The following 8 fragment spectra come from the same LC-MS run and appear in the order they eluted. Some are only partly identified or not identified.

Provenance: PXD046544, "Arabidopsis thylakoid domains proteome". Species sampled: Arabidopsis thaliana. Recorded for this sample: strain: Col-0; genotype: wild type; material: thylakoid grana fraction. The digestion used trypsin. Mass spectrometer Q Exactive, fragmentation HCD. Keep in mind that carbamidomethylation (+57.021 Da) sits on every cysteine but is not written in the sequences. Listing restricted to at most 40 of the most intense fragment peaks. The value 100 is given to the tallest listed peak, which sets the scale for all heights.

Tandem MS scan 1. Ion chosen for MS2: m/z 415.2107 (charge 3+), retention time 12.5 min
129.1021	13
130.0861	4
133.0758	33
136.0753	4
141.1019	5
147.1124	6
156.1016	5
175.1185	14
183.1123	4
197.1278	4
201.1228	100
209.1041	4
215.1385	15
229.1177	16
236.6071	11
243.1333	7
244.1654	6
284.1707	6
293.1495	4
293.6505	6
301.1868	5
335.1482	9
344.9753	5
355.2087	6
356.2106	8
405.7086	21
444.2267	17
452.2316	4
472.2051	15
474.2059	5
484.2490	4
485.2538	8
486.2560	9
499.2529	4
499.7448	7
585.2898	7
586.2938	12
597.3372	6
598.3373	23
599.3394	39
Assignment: DIQPW[Oxidation]QERR
Probability correct: 0.30
Other candidates: DIQP[Oxidation]WQERR (prob. 0.05); another sequence or form (prob. 0.65)
The doubt is over which residue is modified.
Assigned peaks (top candidate):
129.1021	13	none
130.0861	4	none
133.0758	33	none
136.0753	4	none
141.1019	5	none
147.1124	6	none
156.1016	5	none
175.1185	14	y1
183.1123	4	none
197.1278	4	none
201.1228	100	a2
209.1041	4	none
215.1385	15	none
229.1177	16	b2
236.6071	11	none
243.1333	7	none
244.1654	6	none
284.1707	6	none
293.1495	4	none
293.6505	6	none
301.1868	5	none
335.1482	9	none
344.9753	5	none
355.2087	6	none
356.2106	8	none
405.7086	21	none
444.2267	17	y6^2+
452.2316	4	none
472.2051	15	none
474.2059	5	none
484.2490	4	none
485.2538	8	none
486.2560	9	none
499.2529	4	y7-18^2+
499.7448	7	y7-17^2+
585.2898	7	none
586.2938	12	none
597.3372	6	none
598.3373	23	none
599.3394	39	none

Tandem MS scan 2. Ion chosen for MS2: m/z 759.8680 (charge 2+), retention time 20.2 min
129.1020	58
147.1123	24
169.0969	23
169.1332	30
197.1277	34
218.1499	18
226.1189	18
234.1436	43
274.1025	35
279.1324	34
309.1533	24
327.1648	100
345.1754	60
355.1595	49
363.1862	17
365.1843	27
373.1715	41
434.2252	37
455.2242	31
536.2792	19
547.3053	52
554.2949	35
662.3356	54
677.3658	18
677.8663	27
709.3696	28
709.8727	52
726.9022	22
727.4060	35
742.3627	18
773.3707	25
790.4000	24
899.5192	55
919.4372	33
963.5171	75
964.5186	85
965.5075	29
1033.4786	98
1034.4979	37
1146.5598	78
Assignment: ESGVINEQN[Deamidated]LAESK
Probability correct: 0.50
Other candidates: ESGVINEQN[Deamidated]IAESK (prob. 0.50)
Leucine and isoleucine cannot be told apart here.
Assigned peaks (top candidate):
129.1020	58	y1-18
147.1123	24	y1
169.0969	23	none
169.1332	30	none
197.1277	34	none
218.1499	18	none
226.1189	18	none
234.1436	43	y2
274.1025	35	b3
279.1324	34	none
309.1533	24	none
327.1648	100	none
345.1754	60	y3-18
355.1595	49	b4-18
363.1862	17	y3
365.1843	27	none
373.1715	41	b4
434.2252	37	y4
455.2242	31	none
536.2792	19	none
547.3053	52	y5
554.2949	35	none
662.3356	54	y6
677.3658	18	none
677.8663	27	none
709.3696	28	none
709.8727	52	none
726.9022	22	none
727.4060	35	none
742.3627	18	none
773.3707	25	y7-17
790.4000	24	y7
899.5192	55	none
919.4372	33	y8
963.5171	75	none
964.5186	85	none
965.5075	29	none
1033.4786	98	y9
1034.4979	37	none
1146.5598	78	y10

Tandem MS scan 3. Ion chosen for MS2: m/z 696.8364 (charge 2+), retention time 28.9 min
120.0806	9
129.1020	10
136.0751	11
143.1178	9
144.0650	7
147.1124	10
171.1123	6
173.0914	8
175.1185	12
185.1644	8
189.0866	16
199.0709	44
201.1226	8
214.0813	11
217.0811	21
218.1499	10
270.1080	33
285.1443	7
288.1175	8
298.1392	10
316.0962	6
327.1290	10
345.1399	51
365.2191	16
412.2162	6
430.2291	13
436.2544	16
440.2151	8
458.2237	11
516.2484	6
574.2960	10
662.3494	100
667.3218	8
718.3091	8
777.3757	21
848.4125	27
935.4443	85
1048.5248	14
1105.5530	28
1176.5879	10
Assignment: DTAGLSADPEAFAK
Probability correct: 0.99
Assigned peaks:
120.0806	9	Imm-F
129.1020	10	y1-18
136.0751	11	none
143.1178	9	internal-GL-28
144.0650	7	none
147.1124	10	y1
171.1123	6	internal-GL
173.0914	8	internal-TA
175.1185	12	none
185.1644	8	none
189.0866	16	a2
199.0709	44	b2-18
201.1226	8	y2-17
214.0813	11	none
217.0811	21	b2
218.1499	10	y2
270.1080	33	b3-18
285.1443	7	none
288.1175	8	b3
298.1392	10	internal-PEA
316.0962	6	none
327.1290	10	b4-18
345.1399	51	b4
365.2191	16	y3
412.2162	6	none
430.2291	13	a5
436.2544	16	y4
440.2151	8	b5-18
458.2237	11	b5
516.2484	6	none
574.2960	10	none
662.3494	100	y6
667.3218	8	none
718.3091	8	none
777.3757	21	y7
848.4125	27	y8
935.4443	85	y9
1048.5248	14	y10
1105.5530	28	y11
1176.5879	10	y12

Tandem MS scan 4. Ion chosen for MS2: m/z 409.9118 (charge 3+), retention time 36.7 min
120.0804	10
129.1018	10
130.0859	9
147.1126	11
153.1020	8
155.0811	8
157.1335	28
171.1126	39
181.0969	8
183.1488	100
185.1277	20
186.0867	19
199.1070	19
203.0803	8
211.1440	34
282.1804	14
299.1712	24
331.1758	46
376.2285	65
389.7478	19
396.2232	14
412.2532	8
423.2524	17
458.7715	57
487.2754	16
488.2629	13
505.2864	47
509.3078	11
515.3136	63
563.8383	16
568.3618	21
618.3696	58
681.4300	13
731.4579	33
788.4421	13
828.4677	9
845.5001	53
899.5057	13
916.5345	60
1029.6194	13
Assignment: TPLANLIRW[Oxidation]K
Probability correct: 0.75
Other candidates: another sequence or form (prob. 0.25)
Assigned peaks:
120.0804	10	none
129.1018	10	y1-18
130.0859	9	y1-17
147.1126	11	y1
153.1020	8	none
155.0811	8	none
157.1335	28	internal-LA-28
171.1126	39	a2
181.0969	8	b2-18
183.1488	100	internal-PL-28
185.1277	20	internal-LA
186.0867	19	internal-AN
199.1070	19	b2
203.0803	8	none
211.1440	34	internal-PL
282.1804	14	internal-PLA
299.1712	24	internal-LAN
331.1758	46	y2-18
376.2285	65	y9^3+
389.7478	19	none
396.2232	14	internal-PLAN
412.2532	8	internal-LANL
423.2524	17	y6^2+
458.7715	57	y7^2+
487.2754	16	y3-18
488.2629	13	y3-17
505.2864	47	y3
509.3078	11	internal-PLANL
515.3136	63	y8^2+
563.8383	16	y9^2+
568.3618	21	none
618.3696	58	y4
681.4300	13	none
731.4579	33	y5
788.4421	13	none
828.4677	9	y6-17
845.5001	53	y6
899.5057	13	y7-17
916.5345	60	y7
1029.6194	13	y8

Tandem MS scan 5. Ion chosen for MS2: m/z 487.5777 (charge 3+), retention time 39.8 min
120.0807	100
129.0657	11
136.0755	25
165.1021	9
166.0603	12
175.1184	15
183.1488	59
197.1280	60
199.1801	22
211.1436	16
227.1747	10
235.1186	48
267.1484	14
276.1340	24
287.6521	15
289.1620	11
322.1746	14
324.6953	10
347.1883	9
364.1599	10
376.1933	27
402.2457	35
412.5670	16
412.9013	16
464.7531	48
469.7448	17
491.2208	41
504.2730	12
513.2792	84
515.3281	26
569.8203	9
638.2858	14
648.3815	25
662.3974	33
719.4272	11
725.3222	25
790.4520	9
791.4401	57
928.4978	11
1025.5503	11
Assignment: LIFQYASFN[Deamidated]NSR
Probability correct: 0.98
Assigned peaks:
120.0807	100	Imm-F
129.0657	11	none
136.0755	25	Imm-Y
165.1021	9	none
166.0603	12	none
175.1184	15	y1
183.1488	59	none
197.1280	60	none
199.1801	22	a2
211.1436	16	none
227.1747	10	b2
235.1186	48	none
267.1484	14	none
276.1340	24	none
287.6521	15	none
289.1620	11	none
322.1746	14	none
324.6953	10	none
347.1883	9	none
364.1599	10	none
376.1933	27	y3
402.2457	35	none
412.5670	16	none
412.9013	16	none
464.7531	48	none
469.7448	17	none
491.2208	41	y4
504.2730	12	none
513.2792	84	none
515.3281	26	none
569.8203	9	none
638.2858	14	y5
648.3815	25	none
662.3974	33	none
719.4272	11	none
725.3222	25	y6
790.4520	9	none
791.4401	57	none
928.4978	11	none
1025.5503	11	none

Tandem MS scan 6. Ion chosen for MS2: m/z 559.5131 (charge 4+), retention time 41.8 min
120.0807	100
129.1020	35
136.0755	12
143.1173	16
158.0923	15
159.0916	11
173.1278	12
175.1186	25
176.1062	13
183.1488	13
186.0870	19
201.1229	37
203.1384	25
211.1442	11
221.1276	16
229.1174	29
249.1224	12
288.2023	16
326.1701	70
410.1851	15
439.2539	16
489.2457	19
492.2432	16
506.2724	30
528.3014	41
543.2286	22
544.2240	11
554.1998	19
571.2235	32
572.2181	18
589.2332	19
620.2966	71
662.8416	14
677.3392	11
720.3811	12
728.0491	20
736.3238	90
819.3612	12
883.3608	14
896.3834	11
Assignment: FTKDEKDLFDIM[Oxidation]DDW[Dioxidation]LR
Probability correct: 0.90
Assigned peaks:
120.0807	100	Imm-F
129.1020	35	none
136.0755	12	none
143.1173	16	none
158.0923	15	y1-17
159.0916	11	Imm-W
173.1278	12	none
175.1186	25	y1
176.1062	13	none
183.1488	13	none
186.0870	19	none
201.1229	37	internal-DL-28
203.1384	25	none
211.1442	11	none
221.1276	16	a2
229.1174	29	internal-DL
249.1224	12	b2
288.2023	16	y2
326.1701	70	none
410.1851	15	none
439.2539	16	none
489.2457	19	b8^2+
492.2432	16	b4
506.2724	30	y3
528.3014	41	none
543.2286	22	none
544.2240	11	none
554.1998	19	none
571.2235	32	none
572.2181	18	none
589.2332	19	none
620.2966	71	b10^2+
662.8416	14	none
677.3392	11	none
720.3811	12	none
728.0491	20	none
736.3238	90	y5
819.3612	12	y6-64
883.3608	14	y6
896.3834	11	none

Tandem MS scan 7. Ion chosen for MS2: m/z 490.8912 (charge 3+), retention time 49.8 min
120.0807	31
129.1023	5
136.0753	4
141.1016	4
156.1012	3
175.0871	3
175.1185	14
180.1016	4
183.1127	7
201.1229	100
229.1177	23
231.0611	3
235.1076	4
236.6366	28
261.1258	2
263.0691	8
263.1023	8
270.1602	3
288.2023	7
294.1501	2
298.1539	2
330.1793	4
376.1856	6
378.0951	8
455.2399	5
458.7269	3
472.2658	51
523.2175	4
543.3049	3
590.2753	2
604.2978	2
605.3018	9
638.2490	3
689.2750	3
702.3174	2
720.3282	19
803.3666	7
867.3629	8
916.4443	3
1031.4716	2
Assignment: DLFDIM[Oxidation]DDW[Oxidation]LR
Probability correct: 0.75
Other candidates: another sequence or form (prob. 0.25)
Assigned peaks:
120.0807	31	Imm-F
129.1023	5	none
136.0753	4	none
141.1016	4	none
156.1012	3	none
175.0871	3	none
175.1185	14	y1
180.1016	4	none
183.1127	7	none
201.1229	100	a2
229.1177	23	b2
231.0611	3	internal-DD
235.1076	4	internal-FD-28
236.6366	28	none
261.1258	2	internal-IM[Oxidation]
263.0691	8	internal-M[Oxidation]D
263.1023	8	internal-FD
270.1602	3	none
288.2023	7	y2
294.1501	2	y4-18^2+
298.1539	2	none
330.1793	4	none
376.1856	6	b3
378.0951	8	internal-M[Oxidation]DD
455.2399	5	none
458.7269	3	none
472.2658	51	y3-18
523.2175	4	internal-FDIM[Oxidation]
543.3049	3	none
590.2753	2	none
604.2978	2	b5
605.3018	9	y4
638.2490	3	none
689.2750	3	none
702.3174	2	y5-18
720.3282	19	y5
803.3666	7	y6-64
867.3629	8	y6
916.4443	3	y7-64
1031.4716	2	y8-64

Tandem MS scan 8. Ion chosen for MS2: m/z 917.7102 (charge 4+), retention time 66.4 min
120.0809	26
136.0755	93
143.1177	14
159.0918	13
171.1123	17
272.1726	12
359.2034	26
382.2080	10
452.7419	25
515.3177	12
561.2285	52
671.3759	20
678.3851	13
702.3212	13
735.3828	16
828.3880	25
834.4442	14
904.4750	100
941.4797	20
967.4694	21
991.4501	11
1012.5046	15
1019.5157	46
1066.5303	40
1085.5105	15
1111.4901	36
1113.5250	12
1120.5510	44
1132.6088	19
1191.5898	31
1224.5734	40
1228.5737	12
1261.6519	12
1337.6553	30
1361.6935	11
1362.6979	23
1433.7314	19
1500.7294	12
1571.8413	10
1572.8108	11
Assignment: RAESKYSVEQVGVTVEFYGGELNGVSYSDPATVK as its M+2 isotope
Probability correct: 0.55
Other candidates: another sequence or form (prob. 0.45)
Assigned peaks:
120.0809	26	Imm-F
136.0755	93	Imm-Y
143.1177	14	none
159.0918	13	none
171.1123	17	none
272.1726	12	none
359.2034	26	none
382.2080	10	none
452.7419	25	none
515.3177	12	y5
561.2285	52	none
671.3759	20	none
678.3851	13	none
702.3212	13	none
735.3828	16	b6
828.3880	25	none
834.4442	14	none
904.4750	100	none
941.4797	20	none
967.4694	21	y9
991.4501	11	none
1012.5046	15	none
1019.5157	46	none
1066.5303	40	y10
1085.5105	15	b20-17^2+
1111.4901	36	none
1113.5250	12	none
1120.5510	44	none
1132.6088	19	none
1191.5898	31	none
1224.5734	40	none
1228.5737	12	none
1261.6519	12	none
1337.6553	30	none
1361.6935	11	none
1362.6979	23	none
1433.7314	19	b13
1500.7294	12	none
1571.8413	10	none
1572.8108	11	none